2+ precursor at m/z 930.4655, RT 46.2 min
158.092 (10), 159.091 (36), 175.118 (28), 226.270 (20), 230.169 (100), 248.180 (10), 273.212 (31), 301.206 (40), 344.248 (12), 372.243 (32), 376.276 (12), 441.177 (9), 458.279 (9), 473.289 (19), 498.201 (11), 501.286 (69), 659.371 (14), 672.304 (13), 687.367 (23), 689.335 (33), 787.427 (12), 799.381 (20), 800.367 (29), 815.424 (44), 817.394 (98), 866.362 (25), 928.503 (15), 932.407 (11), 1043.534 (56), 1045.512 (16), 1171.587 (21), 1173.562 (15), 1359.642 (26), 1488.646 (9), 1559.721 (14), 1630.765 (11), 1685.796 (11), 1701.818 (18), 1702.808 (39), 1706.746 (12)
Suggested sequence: (+229.16)-AAEWQLDQPSWSGR, near certain
Modifications: a TMT 6/10/11-plex tag on the N-terminus
Chemical formula: C80[13C]4H123N22[15N]O25
Precursor error: -0.0 ppm
Explained intensity: 81%
Source protein: Adaptin ear-binding coat-associated protein 2 (NECAP2, Q9NVZ3)
Position in protein: 32-45
Observed mass: 1858.916 Da
Fragment assignments:
175.12  y1 +R
689.34  y6
817.39  y7 +Q
1045.51  y9 +LD
1173.56  y10 +Q
1359.64  y11 +W
1559.72  y13 +AE
301.21  b1 +(+229.16)-A
372.24  b2 +A
501.29  b3 +E
687.37  b4 +W
815.42  b5 +Q
928.50  b6 +L
1043.53  b7 +D
1171.59  b8 +Q
1685.80  b13
158.09  y1-NH3
672.30  y6-NH3
799.38  y7-H2O
800.37  y7-NH3
273.21  a1
344.25  a2
473.29  a3
659.37  a4
787.43  a5
159.09  Imm-W
230.17  intact tag

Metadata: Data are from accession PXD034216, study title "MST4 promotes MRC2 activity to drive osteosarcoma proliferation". Origin (species): Homo sapiens. Recorded for this sample: strain: SaOS-2; material: osteosarcoma cells; tmt mix: MST4 overexpression and empty vector control, three replicates each. Protease for the digest: trypsin. Instrument used: Orbitrap Fusion. Fragmentation used: HCD.